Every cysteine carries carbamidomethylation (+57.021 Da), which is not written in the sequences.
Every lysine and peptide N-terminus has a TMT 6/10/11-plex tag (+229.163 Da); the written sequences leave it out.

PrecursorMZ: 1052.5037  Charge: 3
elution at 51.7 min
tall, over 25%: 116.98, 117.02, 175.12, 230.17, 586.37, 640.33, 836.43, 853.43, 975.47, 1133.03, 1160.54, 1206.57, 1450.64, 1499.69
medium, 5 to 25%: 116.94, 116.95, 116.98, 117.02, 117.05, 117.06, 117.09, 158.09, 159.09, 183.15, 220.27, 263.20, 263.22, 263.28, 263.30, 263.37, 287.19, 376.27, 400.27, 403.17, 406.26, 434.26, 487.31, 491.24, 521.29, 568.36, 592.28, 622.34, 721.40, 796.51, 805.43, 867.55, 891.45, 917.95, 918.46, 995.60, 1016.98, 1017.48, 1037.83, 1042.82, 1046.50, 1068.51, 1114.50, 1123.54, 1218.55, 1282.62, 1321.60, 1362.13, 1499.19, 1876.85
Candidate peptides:
* GFSTVDSAERPITDEDWEWLTANMR [0.50]
* GFSTVDSAERPLTDEDWEWLTANMR [0.50]
Precursor neutral mass: 3154.489 Da
Peak labels for the first candidate: 158.09 (y1-NH3); 159.09 (imm W); 175.12 (y1); 230.17 (whole tag); 287.19 (b1); 403.17 (y3-NH3); 406.26 (a2); 434.26 (b2); 491.24 (y4); 521.29 (b3); 592.28 (y5); 622.34 (b4); 640.33 (b10²⁺); 721.40 (b5); 836.43 (b6); 853.43 (b14²⁺); 891.45 (y7); 917.95 (b15²⁺); 918.46 (b15²⁺ M+1); 975.47 (b16²⁺); 1016.98 (y16²⁺); 1017.48 (y16²⁺ M+1); 1046.50 (prec-H2O³⁺); 1068.51 (b17²⁺); 1123.54 (b9); 1133.03 (b18²⁺); 1160.54 (y19²⁺); 1206.57 (y9); 1282.62 (b20²⁺); 1321.60 (y10); 1450.64 (y11); 1876.85 (y15)

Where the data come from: The sample material stems from Oceanidesulfovibrio marinus. Protein cleavage by trypsin. Recorded with HCD fragmentation (instrument: Q Exactive Plus).